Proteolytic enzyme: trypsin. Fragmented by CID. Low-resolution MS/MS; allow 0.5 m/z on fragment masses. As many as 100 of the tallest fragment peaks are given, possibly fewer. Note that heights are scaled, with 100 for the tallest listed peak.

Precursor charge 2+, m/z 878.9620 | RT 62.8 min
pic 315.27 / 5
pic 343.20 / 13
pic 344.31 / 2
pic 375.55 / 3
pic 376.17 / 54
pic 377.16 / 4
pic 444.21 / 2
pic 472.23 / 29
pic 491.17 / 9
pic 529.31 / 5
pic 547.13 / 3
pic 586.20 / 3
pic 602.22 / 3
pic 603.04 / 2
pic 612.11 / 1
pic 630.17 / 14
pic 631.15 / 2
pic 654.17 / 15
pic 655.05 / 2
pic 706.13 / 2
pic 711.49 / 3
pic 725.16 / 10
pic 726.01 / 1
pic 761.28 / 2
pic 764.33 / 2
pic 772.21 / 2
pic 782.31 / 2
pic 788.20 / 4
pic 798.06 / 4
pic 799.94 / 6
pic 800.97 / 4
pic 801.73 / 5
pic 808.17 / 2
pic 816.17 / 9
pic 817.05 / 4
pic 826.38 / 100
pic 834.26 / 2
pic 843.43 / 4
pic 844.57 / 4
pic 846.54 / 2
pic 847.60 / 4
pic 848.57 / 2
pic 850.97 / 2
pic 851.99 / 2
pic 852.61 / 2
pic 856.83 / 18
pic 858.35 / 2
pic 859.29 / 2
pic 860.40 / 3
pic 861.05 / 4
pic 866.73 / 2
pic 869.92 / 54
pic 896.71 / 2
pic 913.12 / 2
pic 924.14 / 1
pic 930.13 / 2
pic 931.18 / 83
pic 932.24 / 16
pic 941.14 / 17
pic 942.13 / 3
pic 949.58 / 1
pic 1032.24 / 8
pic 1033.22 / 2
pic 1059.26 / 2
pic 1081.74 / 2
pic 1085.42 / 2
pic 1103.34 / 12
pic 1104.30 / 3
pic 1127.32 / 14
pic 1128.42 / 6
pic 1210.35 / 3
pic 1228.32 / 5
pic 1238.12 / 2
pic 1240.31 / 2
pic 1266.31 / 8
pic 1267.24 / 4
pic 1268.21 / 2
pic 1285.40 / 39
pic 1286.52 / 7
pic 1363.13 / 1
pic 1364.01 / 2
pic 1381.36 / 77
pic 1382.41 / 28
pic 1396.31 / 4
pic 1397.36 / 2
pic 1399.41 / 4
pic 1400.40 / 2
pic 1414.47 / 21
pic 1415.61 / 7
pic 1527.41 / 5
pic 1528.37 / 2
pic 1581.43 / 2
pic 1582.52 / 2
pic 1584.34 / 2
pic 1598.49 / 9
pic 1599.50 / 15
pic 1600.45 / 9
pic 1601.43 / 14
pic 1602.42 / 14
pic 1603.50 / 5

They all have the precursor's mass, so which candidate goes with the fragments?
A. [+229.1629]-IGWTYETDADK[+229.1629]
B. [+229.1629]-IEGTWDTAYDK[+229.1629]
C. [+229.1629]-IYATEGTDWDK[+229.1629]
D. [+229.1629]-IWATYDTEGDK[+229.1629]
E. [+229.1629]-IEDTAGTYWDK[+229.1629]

Selected: B, [+229.1629]-IEGTWDTAYDK[+229.1629]. Compare the matched b and y ions: 7 for A, 20 for B, 6 for C, 8 for D and 11 for E.

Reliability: very high
Ion assignments: 376.17: y1; 491.17: y2; 654.17: y3; 725.16: y4; 826.38: y5; 941.14: y6; 1127.32: y7; 1228.32: y8; 1285.40: y9; 1414.47: y10; 343.20: b1; 472.23: b2; 529.31: b3; 630.17: b4; 816.17: b5; 931.18: b6; 1032.24: b7; 1103.34: b8; 1266.31: b9; 1381.36: b10; 808.17: y5-H2O; 1210.35: y8-H2O; 1085.42: b8-H2O; 444.21: a2; 602.22: a4; 788.20: a5; 869.92: precursor-H2O++; 377.16: y1 isotope; 631.15: b4 isotope; 655.05: y3 isotope; 726.01: y4 isotope; 817.05: b5 isotope; 932.24: b6 isotope; 942.13: y6 isotope; 1033.22: b7 isotope; 1104.30: b8 isotope; 1128.42: y7 isotope; 1267.24: b9 isotope; 1286.52: y9 isotope; 1382.41: b10 isotope; 1415.61: y10 isotope